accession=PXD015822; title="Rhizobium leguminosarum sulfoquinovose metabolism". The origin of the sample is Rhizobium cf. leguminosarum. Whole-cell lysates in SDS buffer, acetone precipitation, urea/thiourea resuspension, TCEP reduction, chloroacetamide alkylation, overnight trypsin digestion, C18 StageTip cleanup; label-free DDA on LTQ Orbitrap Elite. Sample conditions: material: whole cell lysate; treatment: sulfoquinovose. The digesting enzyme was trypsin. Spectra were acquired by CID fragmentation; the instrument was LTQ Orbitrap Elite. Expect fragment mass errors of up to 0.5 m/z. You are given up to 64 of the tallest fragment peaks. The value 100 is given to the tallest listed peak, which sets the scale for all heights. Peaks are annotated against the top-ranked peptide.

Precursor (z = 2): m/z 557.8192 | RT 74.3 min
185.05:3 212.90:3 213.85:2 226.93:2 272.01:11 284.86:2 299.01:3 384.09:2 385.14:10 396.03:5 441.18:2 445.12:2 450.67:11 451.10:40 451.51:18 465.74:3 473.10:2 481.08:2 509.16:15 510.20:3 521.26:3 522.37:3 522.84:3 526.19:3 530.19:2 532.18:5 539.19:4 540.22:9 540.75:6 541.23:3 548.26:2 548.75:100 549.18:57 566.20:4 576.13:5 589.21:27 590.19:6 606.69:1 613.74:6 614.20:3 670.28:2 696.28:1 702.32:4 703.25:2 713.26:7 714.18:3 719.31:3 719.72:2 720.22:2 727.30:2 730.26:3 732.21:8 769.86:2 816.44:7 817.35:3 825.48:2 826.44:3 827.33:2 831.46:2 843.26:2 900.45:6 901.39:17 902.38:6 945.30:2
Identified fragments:
272.01 → y(2) +PR
385.14 → y(3) +L
532.18 → y(4) +F
589.21 → y(5) +G
816.44 → y(7) +NL
299.01 → b(3) +QGI
526.19 → b(5) +NL
730.26 → b(7) +GF
396.03 → b(4)-NH3
509.16 → b(5)-NH3
566.20 → b(6)-NH3
713.26 → b(7)-NH3
548.75 → precursor-H2O 2+
510.20 → b(5)-NH3 isotope
590.19 → y(5) isotope
714.18 → b(7)-NH3 isotope
817.35 → y(7) isotope
Sequence: QGINLGFLPR, 99%
Mods: none
Calculated monoisotopic mass: 1113.6295 Da
Matched intensity: 44%
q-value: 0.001
Order taken from the database: Q1-I3, N4-L5, P9-R10